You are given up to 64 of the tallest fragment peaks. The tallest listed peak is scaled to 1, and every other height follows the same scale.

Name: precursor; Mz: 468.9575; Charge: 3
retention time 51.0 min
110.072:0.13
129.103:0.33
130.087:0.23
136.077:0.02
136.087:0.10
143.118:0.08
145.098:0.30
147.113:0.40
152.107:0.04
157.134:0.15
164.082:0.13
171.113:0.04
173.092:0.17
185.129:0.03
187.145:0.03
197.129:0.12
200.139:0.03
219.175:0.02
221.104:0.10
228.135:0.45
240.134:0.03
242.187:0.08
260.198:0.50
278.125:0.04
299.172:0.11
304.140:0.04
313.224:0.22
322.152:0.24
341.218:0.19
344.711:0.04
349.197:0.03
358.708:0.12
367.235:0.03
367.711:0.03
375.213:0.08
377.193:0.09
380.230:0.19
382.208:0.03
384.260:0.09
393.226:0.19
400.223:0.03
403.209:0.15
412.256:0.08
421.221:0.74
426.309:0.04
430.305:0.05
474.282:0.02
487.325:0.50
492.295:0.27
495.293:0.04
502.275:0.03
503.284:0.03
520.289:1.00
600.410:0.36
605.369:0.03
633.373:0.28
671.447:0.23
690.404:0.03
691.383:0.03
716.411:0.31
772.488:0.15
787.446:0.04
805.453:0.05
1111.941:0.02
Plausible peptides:
#1 [Delta:H(2)C(2)]-HGTVVLTALGGILK (probable, 85%)
Modifications: an acetaldehyde adduct on the N-terminus
Monoisotopic mass: 1403.8500 Da
Matched intensity: 85%
Cleavages seen: 13 of 13
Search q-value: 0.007
Fragment assignments: {"imm. H": 110.072, "y1-H2O": 129.103, "y1-NH3": 130.087, "a1": 136.087, "internal-LG-CO": 143.118, "internal-TA-CO": 145.098, "y1": 147.113, "internal-AL-CO": 157.134, "b1": 164.082, "internal-LG": 171.113, "internal-TA": 173.092, "internal-AL": 185.129, "y3++": 187.145, "b2": 221.104, "internal-LGG": 228.135, "y2-H2O": 242.187, "y2": 260.198, "internal-ALGG": 299.172, "b3-H2O": 304.140, "b3": 322.152, "internal-LGGI": 341.218, "b7-H2O++": 358.708, "b7++": 367.711, "a4": 393.226, "b4-H2O": 403.209, "b4": 421.221, "y4": 430.305, "y5": 487.325, "a5": 492.295, "b5-H2O": 502.275, "b5": 520.289, "y6": 600.410, "b6": 633.373, "y7": 671.447, "b7-H2O": 716.411, "y8": 772.488, "b8-H2O": 787.446, "b8": 805.453}

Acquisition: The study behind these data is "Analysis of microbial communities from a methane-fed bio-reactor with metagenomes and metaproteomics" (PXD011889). The sample: organism: bioreactor microbial community (Methylocystis, Pseudoxanthomonas, Meiothermus); treatment: methane with selenate as electron acceptor. Digestion was done with trypsin. Instrument: Q Exactive Plus; fragmentation: HCD.